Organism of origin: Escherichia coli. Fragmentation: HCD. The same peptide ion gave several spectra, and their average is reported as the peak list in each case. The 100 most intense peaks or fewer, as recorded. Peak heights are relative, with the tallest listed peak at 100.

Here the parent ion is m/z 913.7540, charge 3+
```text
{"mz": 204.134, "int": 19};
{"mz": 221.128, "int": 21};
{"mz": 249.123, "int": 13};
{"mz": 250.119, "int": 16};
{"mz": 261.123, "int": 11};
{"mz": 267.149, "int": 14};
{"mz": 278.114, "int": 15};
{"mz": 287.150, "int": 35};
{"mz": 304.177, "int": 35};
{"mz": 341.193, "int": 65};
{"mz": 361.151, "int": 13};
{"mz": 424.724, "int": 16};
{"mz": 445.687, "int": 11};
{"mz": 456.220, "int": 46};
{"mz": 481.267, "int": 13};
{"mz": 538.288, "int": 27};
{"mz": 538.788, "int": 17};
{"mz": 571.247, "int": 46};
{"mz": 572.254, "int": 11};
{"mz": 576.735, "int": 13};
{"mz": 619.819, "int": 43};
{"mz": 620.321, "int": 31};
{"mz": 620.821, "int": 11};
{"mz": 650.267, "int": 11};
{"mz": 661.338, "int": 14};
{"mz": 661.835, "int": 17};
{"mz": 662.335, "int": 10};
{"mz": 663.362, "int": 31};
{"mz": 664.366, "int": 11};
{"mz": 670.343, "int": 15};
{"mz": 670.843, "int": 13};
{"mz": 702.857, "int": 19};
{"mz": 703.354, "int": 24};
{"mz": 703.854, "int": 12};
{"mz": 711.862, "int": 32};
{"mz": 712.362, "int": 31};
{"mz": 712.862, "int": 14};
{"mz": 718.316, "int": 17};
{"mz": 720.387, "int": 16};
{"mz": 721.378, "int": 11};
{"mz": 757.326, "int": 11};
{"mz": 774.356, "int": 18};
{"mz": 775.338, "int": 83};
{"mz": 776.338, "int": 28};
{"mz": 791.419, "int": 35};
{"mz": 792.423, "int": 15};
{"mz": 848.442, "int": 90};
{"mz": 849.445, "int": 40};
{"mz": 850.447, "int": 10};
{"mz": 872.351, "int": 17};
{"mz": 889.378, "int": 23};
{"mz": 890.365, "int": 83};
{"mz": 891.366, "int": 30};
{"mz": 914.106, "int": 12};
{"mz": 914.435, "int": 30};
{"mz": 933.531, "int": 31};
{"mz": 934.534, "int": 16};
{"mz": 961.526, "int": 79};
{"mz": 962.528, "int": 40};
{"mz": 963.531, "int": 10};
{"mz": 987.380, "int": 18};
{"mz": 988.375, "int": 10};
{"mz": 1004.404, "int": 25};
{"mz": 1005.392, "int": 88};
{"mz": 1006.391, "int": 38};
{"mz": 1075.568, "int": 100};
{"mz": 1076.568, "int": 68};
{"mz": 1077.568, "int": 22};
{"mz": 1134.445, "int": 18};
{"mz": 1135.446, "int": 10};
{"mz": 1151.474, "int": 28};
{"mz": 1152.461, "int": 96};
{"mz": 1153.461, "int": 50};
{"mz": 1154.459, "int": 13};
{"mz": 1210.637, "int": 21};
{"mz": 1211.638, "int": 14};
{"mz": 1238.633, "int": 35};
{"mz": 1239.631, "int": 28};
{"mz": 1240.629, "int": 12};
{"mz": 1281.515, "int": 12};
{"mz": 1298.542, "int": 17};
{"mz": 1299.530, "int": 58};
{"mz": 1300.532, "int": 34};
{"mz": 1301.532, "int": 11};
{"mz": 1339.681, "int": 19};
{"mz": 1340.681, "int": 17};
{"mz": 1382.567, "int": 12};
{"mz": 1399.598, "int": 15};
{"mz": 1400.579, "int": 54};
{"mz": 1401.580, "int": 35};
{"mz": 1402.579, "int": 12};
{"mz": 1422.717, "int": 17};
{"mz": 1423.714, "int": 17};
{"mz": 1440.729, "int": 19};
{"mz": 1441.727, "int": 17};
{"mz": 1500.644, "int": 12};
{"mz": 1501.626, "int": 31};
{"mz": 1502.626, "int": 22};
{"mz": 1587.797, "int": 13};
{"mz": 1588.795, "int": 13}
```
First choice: FRPYVGAGINYTTFFDN[Deamidated]GFN[Deamidated]DHGK
Confidence: 0.99
Alternative assignments: nothing close
Modifications: deamidation on N17 and deamidation on N20
Elemental formula: C127H171N31O38
Matched intensity: 91%
Taxon: Escherichia coli
Order taken from the database: F1-R2, P3-V5, G23-K24
Assignments:
| m/z | ion |
|---|---|
| 204.134 | y2 |
| 221.128 | TF-CO internal |
| 249.123 | TF internal |
| 250.119 | NY-CO internal |
| 261.123 | PY internal |
| 278.114 | NY internal |
| 287.150 | b2-NH3 |
| 304.177 | b2 |
| 341.193 | y3 |
| 424.724 | b8++ |
| 445.687 | y8++ |
| 456.220 | y4 |
| 481.267 | b9++ |
| 538.288 | b10++ |
| 538.788 | b10++ isotope |
| 571.247 | y5 |
| 572.254 | y5 isotope |
| 576.735 | y10++ |
| 619.819 | b11++ |
| 620.321 | b11++ isotope |
| 620.821 | b11++ 2nd isotope |
| 650.267 | y11++ |
| 661.338 | b12-H2O++ |
| 661.835 | b12-NH3++ |
| 662.335 | b12-NH3++ isotope |
| 663.362 | b5 |
| 664.366 | b5 isotope |
| 670.343 | b12++ |
| 670.843 | b12++ isotope |
| 703.354 | b6-NH3 |
| 711.862 | b13-H2O++ |
| 712.362 | b13-H2O++ isotope |
| 712.862 | b13-H2O++ 2nd isotope |
| 718.316 | y6 |
| 720.387 | b6 |
| 757.326 | y7-H2O |
| 775.338 | y7 |
| 776.338 | y7 isotope |
| 791.419 | b7 |
| 792.423 | b7 isotope |
| 848.442 | b8 |
| 849.445 | b8 isotope |
| 850.447 | b8 2nd isotope |
| 872.351 | y8-H2O |
| 890.365 | y8 |
| 891.366 | y8 isotope |
| 933.531 | a9 |
| 934.534 | a9 isotope |
| 961.526 | b9 |
| 962.528 | b9 isotope |
| 963.531 | b9 2nd isotope |
| 987.380 | y9-H2O |
| 988.375 | y9-H2O isotope |
| 1005.392 | y9 |
| 1006.391 | y9 isotope |
| 1075.568 | b10 |
| 1076.568 | b10 isotope |
| 1077.568 | b10 2nd isotope |
| 1134.445 | y10-H2O |
| 1135.446 | y10-H2O isotope |
| 1152.461 | y10 |
| 1153.461 | y10 isotope |
| 1154.459 | y10 2nd isotope |
| 1210.637 | a11 |
| 1211.638 | a11 isotope |
| 1238.633 | b11 |
| 1239.631 | b11 isotope |
| 1240.629 | b11 2nd isotope |
| 1281.515 | y11-H2O |
| 1299.530 | y11 |
| 1300.532 | y11 isotope |
| 1301.532 | y11 2nd isotope |
| 1339.681 | b12 |
| 1340.681 | b12 isotope |
| 1382.567 | y12-H2O |
| 1400.579 | y12 |
| 1401.580 | y12 isotope |
| 1402.579 | y12 2nd isotope |
| 1422.717 | b13-H2O |
| 1423.714 | b13-H2O isotope |
| 1440.729 | b13 |
| 1441.727 | b13 isotope |
| 1501.626 | y13 |
| 1502.626 | y13 isotope |
| 1587.797 | b14 |
| 1588.795 | b14 isotope |